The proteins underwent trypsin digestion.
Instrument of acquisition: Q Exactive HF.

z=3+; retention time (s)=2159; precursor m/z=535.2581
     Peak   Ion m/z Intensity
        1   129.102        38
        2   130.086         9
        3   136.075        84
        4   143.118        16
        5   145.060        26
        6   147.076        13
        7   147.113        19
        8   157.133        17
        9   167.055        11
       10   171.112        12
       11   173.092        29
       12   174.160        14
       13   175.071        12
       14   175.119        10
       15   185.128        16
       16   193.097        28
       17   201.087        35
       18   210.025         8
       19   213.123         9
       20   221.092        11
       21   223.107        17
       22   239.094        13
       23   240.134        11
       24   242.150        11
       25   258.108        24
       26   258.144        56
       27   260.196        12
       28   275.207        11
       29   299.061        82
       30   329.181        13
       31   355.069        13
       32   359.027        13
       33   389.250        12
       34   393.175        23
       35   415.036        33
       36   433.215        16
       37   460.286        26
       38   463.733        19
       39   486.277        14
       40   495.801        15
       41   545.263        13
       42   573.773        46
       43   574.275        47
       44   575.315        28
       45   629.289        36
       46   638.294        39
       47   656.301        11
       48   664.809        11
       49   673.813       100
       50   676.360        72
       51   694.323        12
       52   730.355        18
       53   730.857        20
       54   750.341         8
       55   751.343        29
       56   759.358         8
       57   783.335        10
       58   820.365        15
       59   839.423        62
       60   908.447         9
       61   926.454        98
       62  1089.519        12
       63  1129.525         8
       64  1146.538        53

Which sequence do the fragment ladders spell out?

The neutral mass of the precursor (m/z 535.2581, 3+) is 1602.752 Da.

Start at 19.018 (water plus a proton) and follow the y series from the C-terminus:
y1 147.113: +128.095 = K
y2 275.207: +128.094 = K
y3 389.250: +114.043 = N
y4 460.286: +71.036 = A
y5 575.315: +115.029 = D
y6 676.360: +101.045 = T
y7 839.423: +163.063 = Y
y8 926.454: +87.031 = S
y9 1089.519: +163.065 = Y
y10 1146.538: +57.019 = G
Gap between the last y ion and the whole peptide (MH+): 457.22 = a stretch of undetermined residues

b fragments, read from the N-terminus, starting with one proton (1.007):
b2 145.060: +144.053 = a gap that may be G + S (this step gives no order)
b3 258.144: +113.084 = L/I
b4 329.181: +71.037 = A

Between the cleavages of b 329.181 and y 1146.538, by the precursor mass: 129.05 = E

Reading, N- to C-terminus: [144.053]LAEGYSYTDANKK (unresolved stretches are given as masses). L = Leu or Ile.

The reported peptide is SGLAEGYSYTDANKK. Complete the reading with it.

The gap of 144.053 is SG, calculated 144.053.
Whole peptide: calculated 1602.753 Da, measured 1602.752.

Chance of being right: 0.99
Assignments:
129.102 → y_1-H2O
130.086 → y_1-NH3
136.075 → imm. Y
143.118 → internal-GL-CO
145.060 → b_2
147.113 → y_1
157.133 → internal-LA-CO
171.112 → internal-GL
173.092 → internal-AE-CO
185.128 → internal-LA
193.097 → internal-GY-CO
201.087 → internal-AE
221.092 → internal-GY
240.134 → b_3-H2O
242.150 → internal-GLA
258.108 → internal-AEG
258.144 → b_3
275.207 → y_2
329.181 → b_4
389.250 → y_3
460.286 → y_4
463.733 → y_8^2
545.263 → y_9^2
573.773 → y_10^2
574.275 → y_10^2 M+1
575.315 → y_5
629.289 → y_11-H2O^2
638.294 → y_11^2
664.809 → y_12-H2O^2
673.813 → y_12^2
676.360 → y_6
730.355 → y_13^2
730.857 → y_13^2 M+1
839.423 → y_7
908.447 → y_8-H2O
926.454 → y_8
1089.519 → y_9
1146.538 → y_10